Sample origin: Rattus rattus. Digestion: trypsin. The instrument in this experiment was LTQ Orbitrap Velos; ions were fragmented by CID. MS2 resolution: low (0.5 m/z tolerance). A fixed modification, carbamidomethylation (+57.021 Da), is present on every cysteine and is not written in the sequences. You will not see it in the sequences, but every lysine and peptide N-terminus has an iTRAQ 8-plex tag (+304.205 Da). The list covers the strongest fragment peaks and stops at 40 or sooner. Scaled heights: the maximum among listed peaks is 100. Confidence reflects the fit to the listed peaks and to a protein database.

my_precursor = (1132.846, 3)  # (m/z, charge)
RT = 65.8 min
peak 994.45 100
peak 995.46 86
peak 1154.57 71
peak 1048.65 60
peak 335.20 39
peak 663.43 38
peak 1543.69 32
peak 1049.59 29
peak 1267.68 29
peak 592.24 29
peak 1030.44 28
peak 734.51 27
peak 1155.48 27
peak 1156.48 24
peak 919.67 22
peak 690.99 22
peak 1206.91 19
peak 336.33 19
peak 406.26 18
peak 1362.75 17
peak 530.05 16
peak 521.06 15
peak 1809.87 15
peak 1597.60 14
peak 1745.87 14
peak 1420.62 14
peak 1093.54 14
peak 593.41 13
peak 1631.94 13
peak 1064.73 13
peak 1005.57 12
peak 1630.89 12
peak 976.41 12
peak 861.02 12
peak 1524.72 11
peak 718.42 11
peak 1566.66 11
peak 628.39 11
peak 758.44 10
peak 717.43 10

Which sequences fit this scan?
TGLDDLEASSSYSNEQQLCPYAAAGECR
Probability correct: 0.99

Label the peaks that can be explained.
335.20: y2; 406.26: b1; 521.06: y4; 592.24: y5; 593.41: y5 isotope; 663.43: y6; 690.99: b11²⁺; 717.43: y7-NH3; 734.51: y7; 919.67: b6; 976.41: y9-H2O; 994.45: y9; 1048.65: b7; 1049.59: b7 isotope; 1154.57: y10; 1155.48: y10 isotope; 1206.91: b9; 1267.68: y11; 1362.75: b11-H2O; 1543.69: b12; 1630.89: b13; 1631.94: b13 isotope

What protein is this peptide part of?
E3 ubiquitin-protein ligase makorin-2 (Mkrn2, Q5XI23, Rattus norvegicus), residues 154 to 181.